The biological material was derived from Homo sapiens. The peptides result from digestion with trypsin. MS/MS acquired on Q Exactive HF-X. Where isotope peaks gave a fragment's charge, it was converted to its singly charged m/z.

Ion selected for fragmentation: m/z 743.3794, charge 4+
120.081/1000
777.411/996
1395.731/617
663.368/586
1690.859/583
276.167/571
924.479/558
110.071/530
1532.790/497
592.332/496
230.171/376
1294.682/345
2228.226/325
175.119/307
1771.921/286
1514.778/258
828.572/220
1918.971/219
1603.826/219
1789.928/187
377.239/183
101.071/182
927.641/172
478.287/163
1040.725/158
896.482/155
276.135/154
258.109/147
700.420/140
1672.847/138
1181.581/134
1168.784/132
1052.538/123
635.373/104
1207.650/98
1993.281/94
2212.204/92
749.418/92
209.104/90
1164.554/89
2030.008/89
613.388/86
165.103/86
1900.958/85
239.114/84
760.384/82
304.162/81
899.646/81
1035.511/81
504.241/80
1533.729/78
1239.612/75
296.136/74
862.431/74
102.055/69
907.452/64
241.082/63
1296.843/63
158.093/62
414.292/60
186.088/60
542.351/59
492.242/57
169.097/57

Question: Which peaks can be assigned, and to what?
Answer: 101.071 -> Imm-Q | 102.055 -> Imm-E | 110.071 -> Imm-H | 120.081 -> Imm-F | 158.093 -> y1-NH3 | 175.119 -> y1 | 186.088 -> internal-NA | 209.104 -> internal-AH | 230.171 -> intact tag | 239.114 -> internal-HT | 258.109 -> internal-QE | 276.135 -> internal-FQ | 276.167 -> y2 | 296.136 -> internal-SAH | 377.239 -> b1 | 478.287 -> b2 | 492.242 -> y4 | 592.332 -> b3 | 635.373 -> a4 | 663.368 -> b4 | 749.418 -> a5 | 760.384 -> b5-NH3 | 777.411 -> b5 | 896.482 -> a6 | 907.452 -> b6-NH3 | 924.479 -> b6 | 1035.511 -> b7-NH3 | 1052.538 -> b7 | 1164.554 -> b8-NH3 | 1181.581 -> b8 | 1207.650 -> y9 | 1294.682 -> y10 | 1395.731 -> y11 | 1514.778 -> y12-H2O | 1532.790 -> y12 | 1603.826 -> y13 | 1672.847 -> y14-H2O | 1690.859 -> y14 | 1771.921 -> y15-H2O | 1789.928 -> y15 | 1900.958 -> y16-H2O | 1918.971 -> y16 | 2030.008 -> y17-NH3

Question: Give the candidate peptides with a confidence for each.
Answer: (tmt)-FTNANFQEVSAHTSSGK(tmt)DVSETR
Confidence: firm

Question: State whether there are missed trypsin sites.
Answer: Number missed: 1, directly after K17.

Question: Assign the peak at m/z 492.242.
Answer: The annotation at m/z 492.242 is y4, which stands for the last 4 residues (SETR), charge 1+.

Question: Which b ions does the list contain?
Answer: b1, b2, b3, b4, b5, b6, b7 and b8.

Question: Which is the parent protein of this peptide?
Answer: Protein AF-10 (MLLT10, P55197), residues 289 to 311.